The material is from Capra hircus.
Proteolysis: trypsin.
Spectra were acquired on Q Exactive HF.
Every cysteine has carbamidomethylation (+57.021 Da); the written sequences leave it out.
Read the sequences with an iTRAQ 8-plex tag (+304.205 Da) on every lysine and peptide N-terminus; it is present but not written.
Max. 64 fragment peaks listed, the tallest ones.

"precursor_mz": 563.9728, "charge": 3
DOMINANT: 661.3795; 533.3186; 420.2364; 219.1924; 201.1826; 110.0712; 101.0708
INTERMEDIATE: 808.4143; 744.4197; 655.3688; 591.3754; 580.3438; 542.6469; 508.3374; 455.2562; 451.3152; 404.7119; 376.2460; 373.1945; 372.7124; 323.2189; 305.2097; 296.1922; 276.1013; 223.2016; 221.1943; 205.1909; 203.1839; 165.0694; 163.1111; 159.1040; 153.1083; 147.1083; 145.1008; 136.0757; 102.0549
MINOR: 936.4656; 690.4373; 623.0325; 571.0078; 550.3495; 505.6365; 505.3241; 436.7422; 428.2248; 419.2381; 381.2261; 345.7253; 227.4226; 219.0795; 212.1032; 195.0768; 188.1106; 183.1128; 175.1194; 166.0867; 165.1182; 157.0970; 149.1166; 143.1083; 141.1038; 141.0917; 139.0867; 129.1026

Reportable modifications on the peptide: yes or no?
Yes, the peptide has oxidation on M4 and oxidation on M7.

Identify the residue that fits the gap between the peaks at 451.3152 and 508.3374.
Gap: 57.0222 | Match: glycine (G) | Residue mass: 57.0215

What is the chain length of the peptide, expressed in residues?
9 residues long.

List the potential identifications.
DIQM[Oxidation]QVM[Oxidation]GK
Match confidence: high
Competing matches: none found

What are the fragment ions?
imm. Q 101.0708, cleaved tag 305.2097, b1 420.2364, y1 451.3152, a2 505.3241, y2 508.3374, b2 533.3186, y3-CH4SO 591.3754, y3 655.3688, b3 661.3795, y4-CH4SO 690.4373, b4 808.4143, b5 936.4656

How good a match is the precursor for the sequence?
With a calculated m/z of 563.9756, the error comes to -5.0 ppm.